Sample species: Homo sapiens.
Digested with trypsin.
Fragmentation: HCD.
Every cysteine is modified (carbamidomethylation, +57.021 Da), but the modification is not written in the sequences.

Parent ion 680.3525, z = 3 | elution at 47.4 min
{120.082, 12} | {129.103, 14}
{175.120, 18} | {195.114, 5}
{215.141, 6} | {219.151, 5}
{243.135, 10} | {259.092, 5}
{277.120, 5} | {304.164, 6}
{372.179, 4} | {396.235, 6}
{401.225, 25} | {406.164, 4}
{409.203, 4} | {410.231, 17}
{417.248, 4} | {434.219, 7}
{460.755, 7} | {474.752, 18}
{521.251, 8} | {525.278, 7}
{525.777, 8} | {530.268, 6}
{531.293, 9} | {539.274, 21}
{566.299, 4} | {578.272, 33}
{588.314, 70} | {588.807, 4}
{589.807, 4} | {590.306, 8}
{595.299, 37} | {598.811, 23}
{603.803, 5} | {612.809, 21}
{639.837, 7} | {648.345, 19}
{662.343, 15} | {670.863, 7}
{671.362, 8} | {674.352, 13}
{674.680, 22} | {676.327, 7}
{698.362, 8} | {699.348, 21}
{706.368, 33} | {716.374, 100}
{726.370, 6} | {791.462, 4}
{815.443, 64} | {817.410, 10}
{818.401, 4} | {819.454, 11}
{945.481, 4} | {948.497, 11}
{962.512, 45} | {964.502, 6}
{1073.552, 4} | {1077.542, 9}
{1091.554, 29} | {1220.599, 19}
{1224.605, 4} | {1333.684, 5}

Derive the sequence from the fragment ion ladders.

The precursor is at m/z 680.3525, its charge is 3+, and its neutral mass is 2038.036 Da.

y fragments, read from the C-terminus, starting with one water and one proton (19.018):
y1 175.120: +156.102 = R
y2 304.164: +129.044 = E
y3 417.248: +113.084 = L/I
y4 531.293: +114.045 = N
y5 588.314: +57.021 = G
y6 716.374: +128.060 = Q
y7 815.443: +99.069 = V
y8 962.512: +147.069 = F
y9 1091.554: +129.042 = E
y10 1220.599: +129.045 = E
y11 1333.684: +113.085 = L/I
Between the last y ion and the whole peptide (MH+): 705.36 = a gap that this step does not resolve

b ladder, starting at 1.007 for a proton, read from the N-terminus:
b? 434.219: +433.212 = a gap that this step does not resolve
b? 521.251: +87.032 = S
b? 578.272: +57.021 = G
b? 706.368: +128.096 = K
b? 819.454: +113.086 = L/I
b? 948.497: +129.043 = E
b? 1077.542: +129.045 = E
b? 1224.605: +147.063 = F

Together the steps give <433.212>SGKLEEFVQGNLER, with each open stretch written as its mass. L is written for L/I.

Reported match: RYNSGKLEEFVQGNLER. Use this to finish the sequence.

RYN weighs 433.207, for the gap of 433.212.
Peptide mass: 2038.023 Da (calculated).

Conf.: firm
Ions assigned:
y1: 175.120
y2: 304.164
y3: 417.248
y4: 531.293
y5: 588.314
y6: 716.374
y7: 815.443
y8: 962.512
y9: 1091.554
y10: 1220.599
y11: 1333.684
b3: 434.219
b4: 521.251
b5: 578.272
b6: 706.368
b7: 819.454
b7++: 410.231
b8: 948.497
b8++: 474.752
b9: 1077.542
b9++: 539.274
b10: 1224.605
b10++: 612.809
b11++: 662.343
b12++: 726.370
y6-H2O: 698.362
y6-NH3: 699.348
y8-NH3: 945.481
y9-H2O: 1073.552
b7-H2O++: 401.225
b9-H2O++: 530.268
b10-H2O++: 603.803
a7: 791.462
precursor-H2O+++: 674.352
precursor-NH3+++: 674.680
internal LE-CO: 215.141
internal LE: 243.135
internal EF: 277.120
internal LEE: 372.179
internal EEF: 406.164
immonium F: 120.082